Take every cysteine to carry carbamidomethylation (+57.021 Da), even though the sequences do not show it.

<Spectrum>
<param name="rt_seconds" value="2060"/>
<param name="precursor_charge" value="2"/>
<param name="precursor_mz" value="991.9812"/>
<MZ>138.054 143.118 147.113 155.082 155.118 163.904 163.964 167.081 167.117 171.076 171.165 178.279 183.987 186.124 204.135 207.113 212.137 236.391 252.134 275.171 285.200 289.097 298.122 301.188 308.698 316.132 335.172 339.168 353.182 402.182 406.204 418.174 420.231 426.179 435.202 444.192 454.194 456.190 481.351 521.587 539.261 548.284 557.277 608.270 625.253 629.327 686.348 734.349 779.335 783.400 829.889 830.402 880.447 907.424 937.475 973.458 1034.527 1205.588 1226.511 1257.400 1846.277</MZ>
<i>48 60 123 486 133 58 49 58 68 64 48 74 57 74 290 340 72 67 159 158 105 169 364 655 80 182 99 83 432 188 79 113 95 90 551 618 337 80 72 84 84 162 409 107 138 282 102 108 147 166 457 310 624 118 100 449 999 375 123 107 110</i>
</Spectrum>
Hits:
#1 GLPGPPGSN[+0.9840]GNPGPPGPSGSPGK [0.98]
Intensity explained: 39%
Protein match: Collagen alpha-1(III) chain (COL3A1, P02461)
Peak labels: 147.113 (y(1)+); 204.135 (y(2)+); 301.188 (y(3)+); 629.327 (y(7)+); 686.348 (y(8)+); 783.400 (y(9)+); 880.447 (y(10)+); 937.475 (y(11)+); 1034.527 (y(12)+); 1205.588 (y(14)+); 829.889 (y(19)++); 186.124 (y(2)-H2O+); 143.118 (a(2)+); 252.134 (PGP internal); 339.168 (PPGS internal); 454.194 (PPGSN[+0.9840] internal)

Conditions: Sample origin: Homo sapiens. Protease used: trypsin. Fragmentation type: HCD.